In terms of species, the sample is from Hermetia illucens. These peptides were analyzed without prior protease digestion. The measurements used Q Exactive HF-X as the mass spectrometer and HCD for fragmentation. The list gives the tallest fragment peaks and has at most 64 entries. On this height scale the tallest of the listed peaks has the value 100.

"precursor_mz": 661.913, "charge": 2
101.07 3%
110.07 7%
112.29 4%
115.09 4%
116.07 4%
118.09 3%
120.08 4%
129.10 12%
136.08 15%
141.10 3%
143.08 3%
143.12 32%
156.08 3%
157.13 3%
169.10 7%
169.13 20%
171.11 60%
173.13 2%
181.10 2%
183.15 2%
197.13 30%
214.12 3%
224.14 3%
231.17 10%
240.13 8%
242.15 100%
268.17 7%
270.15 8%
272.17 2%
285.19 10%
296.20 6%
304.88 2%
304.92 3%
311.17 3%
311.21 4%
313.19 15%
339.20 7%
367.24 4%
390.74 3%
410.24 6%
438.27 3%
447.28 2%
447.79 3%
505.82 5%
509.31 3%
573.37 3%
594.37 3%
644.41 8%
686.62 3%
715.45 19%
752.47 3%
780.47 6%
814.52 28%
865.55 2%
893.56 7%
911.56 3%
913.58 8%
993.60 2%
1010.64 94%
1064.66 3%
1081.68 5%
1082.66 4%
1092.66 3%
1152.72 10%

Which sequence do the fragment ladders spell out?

In neutral form, the 2+ precursor at m/z 661.913 has a mass of 1321.811 Da.

y-ion ladder, read starting at the C-terminus, from H2O plus a proton (19.018):
y1 118.09: +99.07 = V
y2 231.17: +113.08 = L/I
y? 573.37: +342.20 = possibly R + W
y? 644.41: +71.04 = A
y? 715.45: +71.04 = A
y? 814.52: +99.07 = V
y? 913.58: +99.06 = V
y? 1010.64: +97.06 = P
y? 1081.68: +71.04 = A
y? 1152.72: +71.04 = A
Spacing between the final y ion and MH+: 170.10 = possibly A + V, or G + L/I

Take a proton (1.007) as the start and read the b series from the N-terminus:
b2 171.11: +170.10 = possibly A + V, or G + L/I
b3 242.15: +71.04 = A
b4 313.19: +71.04 = A
b5 410.24: +97.05 = P
b6 509.31: +99.07 = V
b? 993.60: +484.29 = a gap, not read here
b? 1092.66: +99.06 = V
From the final b ion to the full peptide (MH+, water subtracted): 212.15 = possibly L/I + V

Between the cleavages of b 993.60 and y 573.37, by the precursor mass: 243.14 = possibly R + S

What the steps support is (170.10 Da)AAPVVAA(243.14 Da)VLV; they leave the rest open. Any L could be I.

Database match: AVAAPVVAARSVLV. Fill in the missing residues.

170.10 Da is AV, whose residues add up to 170.106.
243.14 Da is RS, whose residues add up to 243.133.
Calculated mass 1321.808 Da; observed 1321.811 Da.

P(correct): 99%
Interpreted peaks:
115.09,int. AA-CO
118.09,y1
141.10,int. AP-CO
143.08,int. AA
143.12,a2
169.10,int. AP
169.13,int. PV-CO
171.11,b2
197.13,int. PV
224.14,b3-H2O
231.17,y2
240.13,int. AAP
242.15,b3
268.17,int. APV
285.19,a4
296.20,int. PVV
313.19,b4
339.20,int. VAAP
367.24,int. APVV
410.24,b5
438.27,int. PVVAA
505.82,y10^2+
509.31,b6
573.37,y5
594.37,b13-H2O^2+
644.41,y6
715.45,y7
814.52,y8
913.58,y9
993.60,b11
1010.64,y10
1064.66,y11-NH3
1081.68,y11
1092.66,b12
1152.72,y12